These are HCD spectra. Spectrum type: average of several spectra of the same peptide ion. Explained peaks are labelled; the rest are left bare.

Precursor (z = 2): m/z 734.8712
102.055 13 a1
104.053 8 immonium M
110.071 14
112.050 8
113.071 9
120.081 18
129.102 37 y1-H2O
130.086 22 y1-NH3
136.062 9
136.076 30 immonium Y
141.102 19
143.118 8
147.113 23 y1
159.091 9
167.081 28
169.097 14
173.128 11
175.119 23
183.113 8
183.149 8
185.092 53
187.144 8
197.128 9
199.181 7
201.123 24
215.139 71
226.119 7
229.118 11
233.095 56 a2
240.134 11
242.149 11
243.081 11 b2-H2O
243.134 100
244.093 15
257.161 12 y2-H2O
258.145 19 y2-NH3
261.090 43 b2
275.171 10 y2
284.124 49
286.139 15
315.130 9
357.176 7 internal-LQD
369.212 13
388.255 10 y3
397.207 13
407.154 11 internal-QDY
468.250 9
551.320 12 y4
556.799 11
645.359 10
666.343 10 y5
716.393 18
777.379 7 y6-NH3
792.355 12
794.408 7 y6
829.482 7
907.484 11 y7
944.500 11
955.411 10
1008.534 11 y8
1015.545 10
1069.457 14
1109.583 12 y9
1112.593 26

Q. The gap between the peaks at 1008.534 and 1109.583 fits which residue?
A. Gap: 101.049 | Match: threonine (T) | Residue mass: 101.048

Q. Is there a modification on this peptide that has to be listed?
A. No modification to report.

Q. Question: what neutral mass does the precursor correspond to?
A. 1467.728 Da. Working: subtract the proton mass 1.00728 from the m/z, then multiply by 2.

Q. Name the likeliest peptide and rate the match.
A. EMVTTLQDYLQK
Estimated probability: 99%

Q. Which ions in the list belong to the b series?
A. b2.